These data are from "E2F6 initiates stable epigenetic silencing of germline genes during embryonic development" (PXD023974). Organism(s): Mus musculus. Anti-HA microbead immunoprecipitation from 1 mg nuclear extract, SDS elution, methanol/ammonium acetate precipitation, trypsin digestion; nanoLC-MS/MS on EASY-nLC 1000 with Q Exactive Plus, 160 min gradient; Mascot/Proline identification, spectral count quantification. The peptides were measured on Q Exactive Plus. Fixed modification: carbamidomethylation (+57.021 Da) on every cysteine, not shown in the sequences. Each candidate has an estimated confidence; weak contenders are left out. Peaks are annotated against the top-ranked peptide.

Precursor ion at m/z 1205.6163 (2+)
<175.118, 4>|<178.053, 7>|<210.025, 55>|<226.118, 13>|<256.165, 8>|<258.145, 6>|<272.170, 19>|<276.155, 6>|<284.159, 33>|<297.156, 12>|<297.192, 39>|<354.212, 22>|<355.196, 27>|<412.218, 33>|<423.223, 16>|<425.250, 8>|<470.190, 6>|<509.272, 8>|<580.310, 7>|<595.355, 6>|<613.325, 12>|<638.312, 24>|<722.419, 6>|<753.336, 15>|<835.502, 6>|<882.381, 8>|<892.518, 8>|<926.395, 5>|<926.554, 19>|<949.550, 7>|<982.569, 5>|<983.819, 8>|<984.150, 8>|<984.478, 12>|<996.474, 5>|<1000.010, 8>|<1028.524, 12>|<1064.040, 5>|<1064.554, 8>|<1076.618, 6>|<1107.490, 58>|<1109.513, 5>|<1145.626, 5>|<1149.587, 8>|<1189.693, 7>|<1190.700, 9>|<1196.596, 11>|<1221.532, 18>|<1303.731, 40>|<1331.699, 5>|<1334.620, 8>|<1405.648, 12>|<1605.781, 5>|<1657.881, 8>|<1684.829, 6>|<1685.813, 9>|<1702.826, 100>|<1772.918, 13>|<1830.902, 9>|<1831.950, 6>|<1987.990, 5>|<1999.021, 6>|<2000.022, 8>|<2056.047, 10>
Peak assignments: 1702.826 -> y15, 1107.490 -> y9, 1303.731 -> b14, 297.192 -> internal-PAK, 284.159 -> b3, 412.218 -> b5, 355.196 -> b4, 638.312 -> y5, 354.212 -> internal-GPAK, 1221.532 -> y10, 423.223 -> y3, 753.336 -> y6, 1772.918 -> b18, 226.118 -> internal-PQ, 1405.648 -> y12, 297.156 -> internal-AGPA, 1028.524 -> y19(2+), 1196.596 -> precursor-H2O(2+), 2056.047 -> y19, 1685.813 -> y15-NH3, 1190.700 -> b13+i, 1830.902 -> y16, 256.165 -> a3, 509.272 -> b6, 1000.010 -> y18(2+), 1657.881 -> b17, 1064.554 -> y20(2+)+i, 1334.620 -> y11, 2000.022 -> y18+i, 882.381 -> y7, 580.310 -> b7, 1189.693 -> b13, 258.145 -> y2-H2O, 276.155 -> y2, 1684.829 -> y15-H2O, 595.355 -> b13(2+), 470.190 -> internal-PQED, 1076.618 -> b12, 1999.021 -> y18, 1987.990 -> b20, 1605.781 -> y14, 1064.040 -> y20(2+)
Peptide candidates:
1. [+42.0106]-AGLAGPAKPSLALNPQEDSQFEK	0.99
PTMs: acetylation on the N-terminus
Formula: C106H168N28O36
Calculated monoisotopic mass: 2409.2176 Da
Precursor mass error: +0.2 ppm
Matched intensity: 75%
Cleavages seen: 16 of 22
Protein match: MKI67 FHA domain-interacting nucleolar phosphoprotein (Nifk, Q91VE6)
Organism: Mus musculus
Order taken from the database: A1-L3, S10-L11, P15-Q16, S19-Q20, E22-K23